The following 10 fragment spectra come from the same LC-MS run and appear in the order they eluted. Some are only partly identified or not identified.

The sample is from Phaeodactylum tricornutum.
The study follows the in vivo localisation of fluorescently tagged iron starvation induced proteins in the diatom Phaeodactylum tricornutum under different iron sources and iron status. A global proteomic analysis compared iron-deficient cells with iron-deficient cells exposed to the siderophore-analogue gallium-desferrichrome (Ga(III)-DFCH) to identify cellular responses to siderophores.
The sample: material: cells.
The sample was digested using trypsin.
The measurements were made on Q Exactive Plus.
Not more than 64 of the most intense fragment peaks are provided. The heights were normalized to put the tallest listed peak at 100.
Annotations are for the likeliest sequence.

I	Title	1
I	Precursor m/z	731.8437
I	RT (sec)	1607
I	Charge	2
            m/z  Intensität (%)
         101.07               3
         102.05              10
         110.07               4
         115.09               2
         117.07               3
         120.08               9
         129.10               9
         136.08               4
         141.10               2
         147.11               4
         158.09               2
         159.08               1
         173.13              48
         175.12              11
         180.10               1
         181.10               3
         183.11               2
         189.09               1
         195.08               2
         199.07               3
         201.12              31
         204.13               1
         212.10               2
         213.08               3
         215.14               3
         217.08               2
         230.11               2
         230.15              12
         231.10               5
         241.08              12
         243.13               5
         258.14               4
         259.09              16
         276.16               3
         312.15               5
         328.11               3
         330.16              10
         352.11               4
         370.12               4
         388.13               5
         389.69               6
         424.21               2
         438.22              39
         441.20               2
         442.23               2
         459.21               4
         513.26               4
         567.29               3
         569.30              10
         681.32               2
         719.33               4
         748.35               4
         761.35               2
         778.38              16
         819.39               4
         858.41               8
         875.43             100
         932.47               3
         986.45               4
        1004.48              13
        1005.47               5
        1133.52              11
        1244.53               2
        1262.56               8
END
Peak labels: 101.07 imm. Q, 102.05 imm. E, 136.08 imm. Y, 158.09 y1-17, 173.13 a2, 175.12 y1, 183.11 b2-18, 201.12 b2, 212.10 internal-PN, 215.14 internal-LE-28, 231.10 internal-EE-28, 241.08 internal-EE-18, 243.13 internal-LE, 259.09 internal-EE, 276.16 y2, 312.15 b3-18, 330.16 b3, 370.12 internal-EEE-18, 388.13 internal-EEE, 389.69 y6^2, 438.22 y7^2, 441.20 b4-18, 459.21 b4, 567.29 y4, 761.35 y6-17, 778.38 y6, 858.41 y7-17, 875.43 y7, 1004.48 y8, 1133.52 y9, 1262.56 y10
Best match: SLEEEPPNQYTR
ID confidence: 0.99

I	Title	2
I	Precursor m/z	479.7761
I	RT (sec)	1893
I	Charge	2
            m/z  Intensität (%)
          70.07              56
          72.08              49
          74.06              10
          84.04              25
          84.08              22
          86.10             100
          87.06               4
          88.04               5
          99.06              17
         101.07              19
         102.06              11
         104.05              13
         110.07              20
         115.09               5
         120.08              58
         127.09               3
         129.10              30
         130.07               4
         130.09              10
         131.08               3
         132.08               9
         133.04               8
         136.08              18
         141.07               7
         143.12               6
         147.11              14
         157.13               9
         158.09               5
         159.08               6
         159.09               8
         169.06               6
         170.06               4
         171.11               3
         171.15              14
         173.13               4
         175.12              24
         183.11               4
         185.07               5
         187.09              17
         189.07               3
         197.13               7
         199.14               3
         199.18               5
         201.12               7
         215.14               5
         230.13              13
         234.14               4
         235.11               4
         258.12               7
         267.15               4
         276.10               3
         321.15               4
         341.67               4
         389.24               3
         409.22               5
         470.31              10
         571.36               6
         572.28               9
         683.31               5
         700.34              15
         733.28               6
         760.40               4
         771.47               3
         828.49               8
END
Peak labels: 72.08 imm. V, 84.04 imm. E-18, 84.08 imm. K-17, 86.10 imm. L/I, 102.06 imm. E, 129.10 y1-18, 130.09 y1-17, 147.11 y1, 171.15 a2, 199.14 b2, 389.24 y3, 760.40 y6
Best match: VVEEILEK
ID confidence: 0.80
Other candidates: something unlisted - 0.20

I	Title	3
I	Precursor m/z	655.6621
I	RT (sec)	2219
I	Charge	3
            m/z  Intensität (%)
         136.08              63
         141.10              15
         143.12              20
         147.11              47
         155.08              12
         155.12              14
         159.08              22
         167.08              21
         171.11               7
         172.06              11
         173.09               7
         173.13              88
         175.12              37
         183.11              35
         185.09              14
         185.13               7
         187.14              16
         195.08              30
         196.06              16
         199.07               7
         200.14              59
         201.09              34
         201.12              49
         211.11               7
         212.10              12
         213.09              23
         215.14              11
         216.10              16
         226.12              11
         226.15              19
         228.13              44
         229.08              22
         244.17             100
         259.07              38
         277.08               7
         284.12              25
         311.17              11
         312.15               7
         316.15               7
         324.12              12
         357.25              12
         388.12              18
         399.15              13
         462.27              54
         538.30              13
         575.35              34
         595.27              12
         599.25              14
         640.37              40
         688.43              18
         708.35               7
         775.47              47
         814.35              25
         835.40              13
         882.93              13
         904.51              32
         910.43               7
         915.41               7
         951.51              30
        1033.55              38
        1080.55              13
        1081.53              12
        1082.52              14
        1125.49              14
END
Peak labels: 147.11 y1, 173.13 a2, 183.11 b2-18, 201.12 b2, 226.15 y2-18, 244.17 y2, 284.12 internal-DPA, 357.25 y3, 399.15 internal-DPAD, 595.27 internal-PVDPAD, 640.37 y6, 882.93 y16^2, 951.51 y9, 1080.55 y10
Best match: VTSQGFQHEPVDPADIPK
ID confidence: 0.90

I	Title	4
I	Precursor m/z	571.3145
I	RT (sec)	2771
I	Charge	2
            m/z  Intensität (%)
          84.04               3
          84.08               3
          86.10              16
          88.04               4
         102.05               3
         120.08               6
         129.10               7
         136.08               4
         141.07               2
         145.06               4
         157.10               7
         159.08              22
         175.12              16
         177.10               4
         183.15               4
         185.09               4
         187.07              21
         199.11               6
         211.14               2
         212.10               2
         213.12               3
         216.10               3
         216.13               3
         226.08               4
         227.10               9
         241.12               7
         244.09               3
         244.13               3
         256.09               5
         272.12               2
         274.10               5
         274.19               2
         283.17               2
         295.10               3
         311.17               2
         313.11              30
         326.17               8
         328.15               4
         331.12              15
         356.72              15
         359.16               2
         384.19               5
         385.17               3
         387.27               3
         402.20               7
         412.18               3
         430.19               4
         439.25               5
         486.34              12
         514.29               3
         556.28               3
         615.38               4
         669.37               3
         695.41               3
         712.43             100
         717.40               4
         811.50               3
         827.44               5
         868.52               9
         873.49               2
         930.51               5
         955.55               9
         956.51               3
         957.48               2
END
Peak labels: 84.04 imm. E-18, 86.10 imm. L/I, 88.04 a1, 102.05 imm. E, 129.10 internal-GV-28, 145.06 internal-SG, 157.10 internal-GV, 159.08 a2, 175.12 y1, 187.07 b2, 199.11 internal-PE-28, 216.10 internal-ASG, 227.10 internal-PE, 244.13 internal-SGV, 256.09 b3-18, 274.10 b3, 274.19 y2, 313.11 b4-18, 326.17 internal-VPE, 331.12 b4, 356.72 y6^2, 387.27 y3, 402.20 a5, 412.18 b5-18, 430.19 b5, 439.25 internal-PEVL, 486.34 y4, 615.38 y5, 695.41 y6-17, 712.43 y6, 811.50 y7, 868.52 y8, 955.55 y9
Best match: DASGVPEVLVR
ID confidence: 0.99

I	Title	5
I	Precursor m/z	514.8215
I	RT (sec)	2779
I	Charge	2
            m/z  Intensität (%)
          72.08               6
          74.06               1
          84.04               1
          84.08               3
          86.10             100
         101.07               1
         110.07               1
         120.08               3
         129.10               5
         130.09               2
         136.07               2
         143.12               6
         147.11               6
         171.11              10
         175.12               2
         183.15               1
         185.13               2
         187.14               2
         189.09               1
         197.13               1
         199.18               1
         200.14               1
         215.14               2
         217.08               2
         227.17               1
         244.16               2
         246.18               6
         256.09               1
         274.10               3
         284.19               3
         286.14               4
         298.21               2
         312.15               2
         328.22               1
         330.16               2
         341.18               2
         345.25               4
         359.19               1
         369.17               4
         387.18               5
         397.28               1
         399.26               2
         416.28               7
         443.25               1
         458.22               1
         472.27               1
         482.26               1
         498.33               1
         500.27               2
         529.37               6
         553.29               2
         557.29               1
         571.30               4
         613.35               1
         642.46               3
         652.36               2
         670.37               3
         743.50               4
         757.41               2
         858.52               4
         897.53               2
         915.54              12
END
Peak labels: 72.08 imm. V, 74.06 imm. T, 84.08 imm. K-17, 86.10 imm. L/I, 129.10 y1-18, 130.09 y1-17, 143.12 a2, 147.11 y1, 171.11 b2, 185.13 internal-IA, 187.14 internal-TI-28, 189.09 internal-DT-28, 197.13 internal-TI-18, 199.18 internal-II-28, 215.14 internal-TI, 217.08 internal-DT, 227.17 internal-II, 246.18 y2, 256.09 internal-GDT-18, 274.10 internal-GDT, 284.19 internal-IAV, 286.14 b3, 298.21 internal-IIA, 312.15 internal-DTI-18, 328.22 y3-17, 330.16 internal-DTI, 345.25 y3, 359.19 a4, 369.17 b4-18, 387.18 b4, 397.28 internal-IIAV, 399.26 y4-17, 416.28 y4, 443.25 internal-DTII, 472.27 a5, 482.26 b5-18, 500.27 b5, 529.37 y5, 613.35 b6, 642.46 y6, 743.50 y7, 858.52 y8, 897.53 y9-18, 915.54 y9
Best match: IGDTIIAVVK
ID confidence: 0.99

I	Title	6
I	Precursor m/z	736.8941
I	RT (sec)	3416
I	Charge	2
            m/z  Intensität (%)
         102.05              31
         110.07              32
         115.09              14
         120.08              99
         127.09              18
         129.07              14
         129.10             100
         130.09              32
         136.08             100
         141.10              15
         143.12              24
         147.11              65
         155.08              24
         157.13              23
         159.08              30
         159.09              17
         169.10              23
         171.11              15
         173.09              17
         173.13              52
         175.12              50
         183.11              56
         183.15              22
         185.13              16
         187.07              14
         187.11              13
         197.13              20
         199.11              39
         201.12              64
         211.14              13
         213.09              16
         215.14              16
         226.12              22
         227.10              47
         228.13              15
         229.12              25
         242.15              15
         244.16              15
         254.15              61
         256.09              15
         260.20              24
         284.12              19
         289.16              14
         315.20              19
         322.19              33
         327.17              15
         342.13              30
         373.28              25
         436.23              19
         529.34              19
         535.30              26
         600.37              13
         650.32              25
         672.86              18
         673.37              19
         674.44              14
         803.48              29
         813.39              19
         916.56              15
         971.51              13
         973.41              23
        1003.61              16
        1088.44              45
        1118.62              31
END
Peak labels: 102.05 imm. E, 129.07 b2, 129.10 y1-18, 130.09 y1-17, 147.11 y1, 226.12 b3, 260.20 y2, 373.28 y3, 672.86 y12^2, 673.37 y12^2 13C, 674.44 y6, 803.48 y7, 916.56 y8, 1003.61 y9, 1118.62 y10
Best match: AGPEDSIETSILLK
ID confidence: 0.99

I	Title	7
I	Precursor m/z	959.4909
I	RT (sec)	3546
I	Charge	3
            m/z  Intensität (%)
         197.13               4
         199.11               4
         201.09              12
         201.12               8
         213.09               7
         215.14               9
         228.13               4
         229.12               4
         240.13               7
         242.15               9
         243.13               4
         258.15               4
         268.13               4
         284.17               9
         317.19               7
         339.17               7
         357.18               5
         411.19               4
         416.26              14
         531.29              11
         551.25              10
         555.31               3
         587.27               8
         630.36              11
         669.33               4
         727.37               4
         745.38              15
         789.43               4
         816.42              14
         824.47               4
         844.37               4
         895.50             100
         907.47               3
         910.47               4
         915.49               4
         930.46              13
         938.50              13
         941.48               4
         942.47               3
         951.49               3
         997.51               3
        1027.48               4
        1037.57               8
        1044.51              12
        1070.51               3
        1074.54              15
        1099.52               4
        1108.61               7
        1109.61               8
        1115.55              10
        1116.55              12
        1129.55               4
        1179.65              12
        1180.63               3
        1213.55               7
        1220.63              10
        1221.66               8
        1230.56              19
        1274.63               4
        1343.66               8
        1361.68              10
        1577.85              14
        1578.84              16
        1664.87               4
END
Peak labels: 213.09 b2-18, 284.17 y2, 411.19 b4-18, 587.27 b6, 789.43 y16^2, 824.47 y8, 938.50 y9, 1037.57 y10, 1108.61 y11, 1109.61 y11 13C, 1179.65 y12, 1577.85 y16, 1578.84 y16 13C, 1664.87 y17
Best match: ETPTSAVVNANQSPGMLAAVNAADLAVHK
ID confidence: 0.90

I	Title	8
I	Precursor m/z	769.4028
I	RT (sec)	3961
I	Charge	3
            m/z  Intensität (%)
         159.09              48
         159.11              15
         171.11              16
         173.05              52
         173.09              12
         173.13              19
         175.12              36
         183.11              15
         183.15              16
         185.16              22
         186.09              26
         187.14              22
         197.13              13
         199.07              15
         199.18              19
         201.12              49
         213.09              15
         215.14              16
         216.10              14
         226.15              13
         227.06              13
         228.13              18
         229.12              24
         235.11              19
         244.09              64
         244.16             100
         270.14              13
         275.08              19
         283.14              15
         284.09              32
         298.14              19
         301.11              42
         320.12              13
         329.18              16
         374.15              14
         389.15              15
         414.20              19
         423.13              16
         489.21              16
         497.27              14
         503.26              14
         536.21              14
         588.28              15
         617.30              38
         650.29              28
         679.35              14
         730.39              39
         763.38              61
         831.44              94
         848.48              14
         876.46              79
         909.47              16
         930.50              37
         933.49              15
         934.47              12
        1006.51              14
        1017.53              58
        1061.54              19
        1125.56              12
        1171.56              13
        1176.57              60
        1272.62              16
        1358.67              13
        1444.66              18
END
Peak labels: 171.11 internal-LG, 173.13 internal-LS-28, 183.11 internal-LS-18, 186.09 internal-GQ, 187.14 internal-TL-28, 197.13 internal-VP, 201.12 internal-LS, 215.14 internal-TL, 216.10 internal-QD-28, 226.15 y2-18, 228.13 internal-LN, 229.12 internal-DI, 244.09 internal-QD, 244.16 y2, 275.08 internal-NC(cam), 301.11 internal-GQD, 329.18 internal-TLN, 374.15 internal-NC(cam)V, 389.15 internal-C(cam)DI, 414.20 internal-LGQD, 423.13 internal-FC(cam)D, 489.21 internal-TLNC(cam), 503.26 y4, 536.21 internal-FC(cam)DI, 617.30 y5, 650.29 b5, 730.39 y6, 763.38 b6, 831.44 y7, 876.46 b7, 930.50 y8, 1017.53 y9, 1061.54 b9, 1176.57 b10, 1272.62 b11-17, 1358.67 b12-18
Best match: KVFC(cam)DILGQDLSVTLNC(cam)VPK
ID confidence: 0.99

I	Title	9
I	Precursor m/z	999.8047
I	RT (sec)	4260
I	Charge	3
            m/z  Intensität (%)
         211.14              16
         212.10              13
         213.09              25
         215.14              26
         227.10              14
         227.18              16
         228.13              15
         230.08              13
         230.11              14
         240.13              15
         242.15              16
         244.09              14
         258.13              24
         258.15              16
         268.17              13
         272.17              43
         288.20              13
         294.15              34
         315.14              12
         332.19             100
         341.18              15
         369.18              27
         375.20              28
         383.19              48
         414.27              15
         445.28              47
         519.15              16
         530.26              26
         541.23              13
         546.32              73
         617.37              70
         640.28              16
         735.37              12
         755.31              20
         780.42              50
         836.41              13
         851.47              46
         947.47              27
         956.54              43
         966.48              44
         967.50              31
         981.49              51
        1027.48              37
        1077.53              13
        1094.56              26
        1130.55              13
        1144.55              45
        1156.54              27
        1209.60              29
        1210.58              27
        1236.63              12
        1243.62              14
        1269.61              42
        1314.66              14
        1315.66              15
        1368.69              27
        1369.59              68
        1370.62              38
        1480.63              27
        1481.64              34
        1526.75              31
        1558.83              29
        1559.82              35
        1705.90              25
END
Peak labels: 213.09 internal-PD, 215.14 internal-TI, 227.18 b2, 244.09 internal-DQ, 258.13 internal-AW, 258.15 y2-17, 268.17 internal-IGP, 332.19 y3, 369.18 internal-GPDV, 383.19 internal-IGPD, 445.28 y4, 519.15 internal-C(cam)DQD, 546.32 y5, 617.37 y6, 780.42 y7, 851.47 y8, 966.48 y9, 981.49 b10, 1077.53 y10-17, 1094.56 y10, 1144.55 b11, 1209.60 y11, 1243.62 b12, 1314.66 b13, 1315.66 b13 13C, 1369.59 y12, 1480.63 y13-17, 1481.64 y13-17 13C
Best match: IIGPDVGDVDYVAWQC(cam)DQDAYATIGQK
ID confidence: 0.99

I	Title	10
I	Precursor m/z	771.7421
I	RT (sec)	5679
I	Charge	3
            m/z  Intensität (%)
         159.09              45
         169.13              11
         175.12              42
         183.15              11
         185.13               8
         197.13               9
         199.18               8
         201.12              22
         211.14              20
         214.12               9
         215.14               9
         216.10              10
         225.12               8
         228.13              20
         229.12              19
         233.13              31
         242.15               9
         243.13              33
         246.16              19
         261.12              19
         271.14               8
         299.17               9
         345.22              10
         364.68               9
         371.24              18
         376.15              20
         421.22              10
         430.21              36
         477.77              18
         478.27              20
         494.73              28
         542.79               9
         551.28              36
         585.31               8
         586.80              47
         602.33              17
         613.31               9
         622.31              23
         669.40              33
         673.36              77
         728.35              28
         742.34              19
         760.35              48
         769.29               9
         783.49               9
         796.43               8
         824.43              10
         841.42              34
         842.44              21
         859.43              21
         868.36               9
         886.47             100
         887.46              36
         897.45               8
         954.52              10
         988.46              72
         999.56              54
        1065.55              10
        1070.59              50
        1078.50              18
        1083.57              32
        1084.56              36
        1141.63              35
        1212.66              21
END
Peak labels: 175.12 y1, 185.13 internal-LA, 197.13 b2-64, 201.12 internal-SL, 214.12 internal-NV, 215.14 internal-EL-28, 225.12 internal-EL-18, 228.13 internal-LN, 229.12 internal-ID, 233.13 a2, 243.13 internal-EL, 246.16 y2, 261.12 b2, 299.17 internal-ALN, 345.22 y3, 376.15 b3, 602.33 y5, 673.36 y6, 742.34 b7-18, 760.35 b7, 859.43 b8, 886.47 y8, 988.46 b9, 999.56 y9, 1070.59 y10, 1141.63 y11, 1212.66 y12
Best match: M(ox)IDPSSLVELAAALNVAQEVAR
ID confidence: 0.99